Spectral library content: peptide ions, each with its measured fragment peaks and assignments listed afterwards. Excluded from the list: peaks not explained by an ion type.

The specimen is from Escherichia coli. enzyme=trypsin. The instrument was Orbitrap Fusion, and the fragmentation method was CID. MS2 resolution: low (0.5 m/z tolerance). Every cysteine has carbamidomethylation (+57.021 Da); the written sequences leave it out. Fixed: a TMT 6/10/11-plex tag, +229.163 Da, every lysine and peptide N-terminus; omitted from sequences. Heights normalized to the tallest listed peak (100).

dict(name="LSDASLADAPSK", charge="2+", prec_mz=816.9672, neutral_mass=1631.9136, data=[(376.2, 12, "y1"), (545.3, 55, "b3"), (560.3, 30, "y3"), (616.3, 14, "b4"), (631.3, 94, "y4"), (703.3, 17, "b5"), (746.4, 13, "y5"), (807.9, 77, "parent-H2O++"), (887.4, 17, "b7"), (930.4, 12, "y7"), (1002.4, 100, "b8"), (1003.4, 13, "b8 isotope"), (1073.5, 31, "b9"), (1088.6, 44, "y9"), (1290.6, 11, "y11")])
Estimated confidence: 99%

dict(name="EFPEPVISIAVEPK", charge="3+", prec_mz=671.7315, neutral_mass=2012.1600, data=[(376.2, 3, "y1"), (473.3, 82, "y2"), (474.3, 20, "y2 isotope"), (564.8, 3, "b8++"), (602.3, 22, "y3"), (612.3, 22, "b9-H2O++"), (621.5, 10, "b9++"), (657.2, 98, "b10++"), (701.4, 21, "y4"), (702.4, 8, "y4 isotope"), (706.7, 100, "b11++"), (732.5, 4, "b4"), (771.3, 87, "b12++"), (928.4, 4, "b6"), (1041.5, 7, "b7"), (1110.5, 2, "b8-H2O")])
Estimated confidence: 99%